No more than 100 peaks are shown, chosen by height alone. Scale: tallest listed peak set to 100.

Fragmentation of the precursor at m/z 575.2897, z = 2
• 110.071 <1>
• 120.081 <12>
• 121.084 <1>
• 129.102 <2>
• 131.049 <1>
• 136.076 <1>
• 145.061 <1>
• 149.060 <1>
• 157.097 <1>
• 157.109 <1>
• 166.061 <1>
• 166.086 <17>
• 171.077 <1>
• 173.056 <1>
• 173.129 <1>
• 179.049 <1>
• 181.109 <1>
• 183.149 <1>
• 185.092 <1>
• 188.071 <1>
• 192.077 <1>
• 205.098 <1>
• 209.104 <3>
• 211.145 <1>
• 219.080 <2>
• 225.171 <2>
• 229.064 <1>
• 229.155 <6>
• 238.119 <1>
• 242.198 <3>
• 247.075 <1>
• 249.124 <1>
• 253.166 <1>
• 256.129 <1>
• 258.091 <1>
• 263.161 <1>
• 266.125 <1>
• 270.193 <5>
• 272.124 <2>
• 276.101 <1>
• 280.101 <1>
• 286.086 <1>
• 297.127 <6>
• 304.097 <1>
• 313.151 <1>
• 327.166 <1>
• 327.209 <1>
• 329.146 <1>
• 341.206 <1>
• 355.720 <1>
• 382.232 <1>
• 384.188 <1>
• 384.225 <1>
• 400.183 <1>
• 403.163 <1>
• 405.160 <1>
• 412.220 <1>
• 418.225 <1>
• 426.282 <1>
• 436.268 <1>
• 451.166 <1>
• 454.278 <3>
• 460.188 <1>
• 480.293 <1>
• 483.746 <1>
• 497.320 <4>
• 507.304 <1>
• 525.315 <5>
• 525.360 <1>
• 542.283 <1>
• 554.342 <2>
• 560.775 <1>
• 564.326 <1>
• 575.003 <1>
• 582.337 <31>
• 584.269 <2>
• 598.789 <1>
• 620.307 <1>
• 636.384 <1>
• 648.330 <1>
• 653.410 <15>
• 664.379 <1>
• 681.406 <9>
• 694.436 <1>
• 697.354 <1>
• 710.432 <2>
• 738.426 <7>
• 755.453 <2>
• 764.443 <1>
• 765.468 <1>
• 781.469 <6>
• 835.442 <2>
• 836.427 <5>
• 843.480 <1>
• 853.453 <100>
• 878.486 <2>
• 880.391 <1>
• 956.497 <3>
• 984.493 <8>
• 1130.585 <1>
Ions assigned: y1 +F = 166.086, y2 +M = 297.127, y9 = 880.391, b2 +RL = 270.193, b4 +PS = 454.278, b5 +A = 525.315, b5^2+ = 263.161, b6 +G = 582.337, b7 +V = 681.406, b7^2+ = 341.206, b8 +G = 738.426, b9 +D = 853.453, b10 +M = 984.493, y4-H2O = 451.166, b2-NH3 = 253.166, b4-H2O = 436.268, b5-H2O = 507.304, b6-H2O = 564.326, b7-NH3 = 664.379, b9-H2O = 835.442, b9-NH3 = 836.427, b9-H2O^2+ = 418.225, b10-H2O^2+ = 483.746, a2 = 242.198, a4 = 426.282, a5 = 497.320, a6 = 554.342, a7 = 653.410, a8 = 710.432, a10 = 956.497, internal GV-CO = 129.102, internal GD-CO = 145.061, internal GV = 157.097, internal GD = 173.056, internal LP-CO = 183.149, internal PS = 185.092, internal LP = 211.145, internal DM-CO = 219.080, internal PSA-H2O = 238.119, internal DM = 247.075, internal PSA = 256.129, internal VGD = 272.124, internal GDM = 304.097, internal PSAG = 313.151, internal GVGD = 329.146, internal VGDM = 403.163, internal PSAGV = 412.220, imm(F) = 120.081, imm(F) M+1 = 121.084
Proposed peptide: RLPSAGVGDMF (secure)
Modifications: none; Elemental formula: C50H80N14O15S; Theoretical neutral mass: 1148.5648 Da; Matched intensity: 84%; Bonds covered: 8 of 10; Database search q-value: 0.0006; Source protein: Large ribosomal subunit protein uL14 (rpl-23, P48158); Taxon: Caenorhabditis elegans; Order not fixed by the main ion series: R1-L2, P3-S4

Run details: Source organism: Caenorhabditis elegans. The sample: strain: syp-4::ha(ie29); gfp::cosa-1(meIs8); genotype: HA-tagged SYP-4, GFP-tagged COSA-1; material: meiotic nuclei from germline; time: young adult (48 hours after L1); medium: peptone-enriched nematode growth medium with E. coli OP50; treatment: bait: anti-HA antibody (SYP-4::HA); extract: anti-HA immunoprecipitation, in-gel digestion. The proteins were cleaved with chymotrypsin.